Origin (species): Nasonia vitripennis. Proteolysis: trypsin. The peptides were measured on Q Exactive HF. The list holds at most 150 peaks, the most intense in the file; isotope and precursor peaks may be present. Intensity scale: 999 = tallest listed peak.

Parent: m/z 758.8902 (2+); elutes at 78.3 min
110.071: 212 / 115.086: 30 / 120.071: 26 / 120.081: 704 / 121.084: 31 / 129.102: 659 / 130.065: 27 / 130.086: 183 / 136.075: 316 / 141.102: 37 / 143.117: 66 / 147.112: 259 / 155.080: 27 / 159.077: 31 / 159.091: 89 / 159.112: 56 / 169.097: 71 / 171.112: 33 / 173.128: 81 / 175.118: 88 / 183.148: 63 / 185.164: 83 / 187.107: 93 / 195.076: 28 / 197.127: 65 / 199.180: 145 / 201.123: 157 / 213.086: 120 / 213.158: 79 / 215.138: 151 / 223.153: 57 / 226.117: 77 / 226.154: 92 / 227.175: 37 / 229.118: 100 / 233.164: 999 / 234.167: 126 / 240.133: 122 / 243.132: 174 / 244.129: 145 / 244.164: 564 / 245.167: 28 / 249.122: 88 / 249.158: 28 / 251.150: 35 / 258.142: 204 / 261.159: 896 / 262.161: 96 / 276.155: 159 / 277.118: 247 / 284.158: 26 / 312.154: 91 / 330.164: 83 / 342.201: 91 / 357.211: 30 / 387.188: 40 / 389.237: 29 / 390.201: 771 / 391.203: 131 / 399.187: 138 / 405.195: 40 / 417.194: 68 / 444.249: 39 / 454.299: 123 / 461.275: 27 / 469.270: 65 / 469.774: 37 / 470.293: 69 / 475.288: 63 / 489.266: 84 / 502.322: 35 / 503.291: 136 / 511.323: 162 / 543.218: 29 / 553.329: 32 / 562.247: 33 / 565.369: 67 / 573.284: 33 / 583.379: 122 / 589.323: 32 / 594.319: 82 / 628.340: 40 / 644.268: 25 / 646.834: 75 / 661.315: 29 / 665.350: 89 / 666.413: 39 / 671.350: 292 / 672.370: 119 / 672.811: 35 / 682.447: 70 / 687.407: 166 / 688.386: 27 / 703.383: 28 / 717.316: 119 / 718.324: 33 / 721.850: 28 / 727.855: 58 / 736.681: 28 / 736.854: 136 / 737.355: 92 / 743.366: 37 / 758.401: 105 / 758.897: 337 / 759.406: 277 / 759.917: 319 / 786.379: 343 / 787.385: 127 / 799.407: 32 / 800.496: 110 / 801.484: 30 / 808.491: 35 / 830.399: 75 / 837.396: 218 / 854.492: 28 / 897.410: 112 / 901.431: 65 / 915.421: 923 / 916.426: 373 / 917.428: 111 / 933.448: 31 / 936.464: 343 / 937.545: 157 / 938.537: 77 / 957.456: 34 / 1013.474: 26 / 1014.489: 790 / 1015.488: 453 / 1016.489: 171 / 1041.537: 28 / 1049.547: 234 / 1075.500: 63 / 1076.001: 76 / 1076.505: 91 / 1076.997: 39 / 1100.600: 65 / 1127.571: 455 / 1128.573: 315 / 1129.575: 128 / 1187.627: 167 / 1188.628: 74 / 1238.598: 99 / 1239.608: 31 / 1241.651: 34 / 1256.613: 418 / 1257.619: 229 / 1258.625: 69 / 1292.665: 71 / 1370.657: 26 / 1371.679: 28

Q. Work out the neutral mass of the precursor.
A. It is 1515.766 Da, since (m/z − 1.00728) × 2 gives that value.

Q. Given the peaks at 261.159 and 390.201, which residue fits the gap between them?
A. Gap: 129.042 | Match: glutamate (E) | Residue mass: 129.043

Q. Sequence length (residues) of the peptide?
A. A total of 13 residues.

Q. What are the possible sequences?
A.
#1 LFELVEDC(+57.02)GPLPK 99%

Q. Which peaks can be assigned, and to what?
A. 120.081 -> imm F; 121.084 -> imm F isotope; 129.102 -> y1-H2O; 130.086 -> y1-NH3; 147.112 -> y1; 155.080 -> int. GP; 185.164 -> int. LV-CO; 201.123 -> int. VE-CO; 213.158 -> int. LV; 215.138 -> int. EL-CO; 226.154 -> y2-H2O; 229.118 -> int. VE; 233.164 -> a2; 234.167 -> a2 isotope; 243.132 -> int. EL; 244.164 -> y2; 245.167 -> y2 isotope; 249.122 -> int. FE-CO; 261.159 -> b2; 262.161 -> b2 isotope; 277.118 -> int. FE; 342.201 -> int. ELV; 390.201 -> b3; 391.203 -> b3 isotope; 454.299 -> y4; 489.266 -> int. FELV; 511.323 -> y5; 671.350 -> y6; 786.379 -> y7; 787.385 -> y7 isotope; 897.410 -> y8-H2O; 915.421 -> y8; 916.426 -> y8 isotope; 917.428 -> y8 2nd isotope; 1014.489 -> y9; 1015.488 -> y9 isotope; 1016.489 -> y9 2nd isotope; 1127.571 -> y10; 1128.573 -> y10 isotope; 1129.575 -> y10 2nd isotope; 1238.598 -> y11-H2O; 1239.608 -> y11-H2O isotope; 1256.613 -> y11; 1257.619 -> y11 isotope; 1258.625 -> y11 2nd isotope; 1370.657 -> b12

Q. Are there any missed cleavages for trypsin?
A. No missed cleavages.

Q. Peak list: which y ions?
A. y1, y2, y4, y5, y6, y7, y8, y9, y10 and y11.